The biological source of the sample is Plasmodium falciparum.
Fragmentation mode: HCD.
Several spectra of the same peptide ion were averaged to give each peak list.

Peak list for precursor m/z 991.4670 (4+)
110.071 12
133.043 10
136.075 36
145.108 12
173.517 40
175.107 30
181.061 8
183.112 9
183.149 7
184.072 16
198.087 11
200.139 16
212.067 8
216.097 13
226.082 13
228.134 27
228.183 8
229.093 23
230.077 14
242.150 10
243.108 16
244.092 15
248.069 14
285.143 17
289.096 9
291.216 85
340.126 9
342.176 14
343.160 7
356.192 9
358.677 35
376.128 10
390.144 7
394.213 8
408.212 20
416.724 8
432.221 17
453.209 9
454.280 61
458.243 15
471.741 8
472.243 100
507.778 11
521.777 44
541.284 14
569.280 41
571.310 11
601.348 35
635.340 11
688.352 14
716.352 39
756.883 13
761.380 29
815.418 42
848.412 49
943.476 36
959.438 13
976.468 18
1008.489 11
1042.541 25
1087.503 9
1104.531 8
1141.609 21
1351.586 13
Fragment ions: 110.071: imm. H; 133.043: imm. C(cam); 136.075: imm. Y; 145.108: whole tag; 198.087: int. QS-18; 200.139: int. VQ-28; 216.097: int. QS; 226.082: int. NE-18; 228.134: int. VQ; 229.093: int. NN; 242.150: int. LQ; 243.108: int. QN; 244.092: int. NE; 248.069: int. SC(cam); 285.143: b4^2; 289.096: int. C(cam)Q; 291.216: y1; 342.176: int. VQN; 356.192: int. QNL; 358.677: b5^2; 376.128: int. QSC(cam); 390.144: int. M(ox)QN; 408.212: b6^2; 432.221: b3; 454.280: y2; 472.243: b7^2; 521.777: b8^2; 541.284: a4; 569.280: b4; 571.310: b9^2; 601.348: y3; 635.340: b10^2; 688.352: a5; 716.352: b5; 756.883: b12^2; 761.380: y4; 815.418: b6; 848.412: y5; 943.476: b7; 959.438: y6-17; 976.468: y6; 1042.541: b8; 1087.503: y7-17; 1104.531: y7; 1141.609: b9; 1351.586: y9
Candidates, best first:
1. (itraq4)-GTEHFVQVVQNEM(ox)QNLQNNLQSC(cam)QQSC(cam)FYK(itraq4) 0.99
Modified residues: an iTRAQ 4-plex tag on the N-terminus, oxidation on M13, carbamidomethylation on C23, carbamidomethylation on C27 and an iTRAQ 4-plex tag on K30
Monoisotopic mass: 3961.8389 Da
Intensity explained: 83%
Order not shown by the fragments: G1-E3, N11-E12, M13-Q21, S22-C23